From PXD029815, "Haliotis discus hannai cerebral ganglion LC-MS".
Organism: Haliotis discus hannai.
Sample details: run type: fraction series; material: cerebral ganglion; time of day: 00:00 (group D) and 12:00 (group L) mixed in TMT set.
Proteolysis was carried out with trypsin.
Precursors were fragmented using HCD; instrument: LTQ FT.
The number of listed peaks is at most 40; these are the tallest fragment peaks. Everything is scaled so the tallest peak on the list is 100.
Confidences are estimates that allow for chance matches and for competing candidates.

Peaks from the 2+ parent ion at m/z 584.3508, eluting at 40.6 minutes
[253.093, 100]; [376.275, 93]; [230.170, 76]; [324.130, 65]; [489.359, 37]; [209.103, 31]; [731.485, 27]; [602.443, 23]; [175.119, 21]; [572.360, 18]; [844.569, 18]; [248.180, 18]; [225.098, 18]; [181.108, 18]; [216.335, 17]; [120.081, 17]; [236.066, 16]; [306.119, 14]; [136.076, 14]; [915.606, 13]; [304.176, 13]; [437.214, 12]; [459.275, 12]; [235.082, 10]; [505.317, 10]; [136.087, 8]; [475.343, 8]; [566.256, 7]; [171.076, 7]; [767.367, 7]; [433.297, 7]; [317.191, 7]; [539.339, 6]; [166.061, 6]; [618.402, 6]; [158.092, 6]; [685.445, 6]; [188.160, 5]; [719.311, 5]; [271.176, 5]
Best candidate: HALDLLEK[TMT6plex] - 90%; else HADLLLEK[TMT6plex] - 5%
These differ by one swap of neighbours.
Share of listed intensity explained: 35%; Bond coverage: 5 of 7; Neutral mass: 1166.687 Da
Interpreted peaks for the first candidate: {"a2": 181.108, "b2": 209.103, "cleaved tag": 230.170, "b3-H2O": 304.176, "y1": 376.275, "b4": 437.214, "y2": 505.317, "y3": 618.402, "y4": 731.485}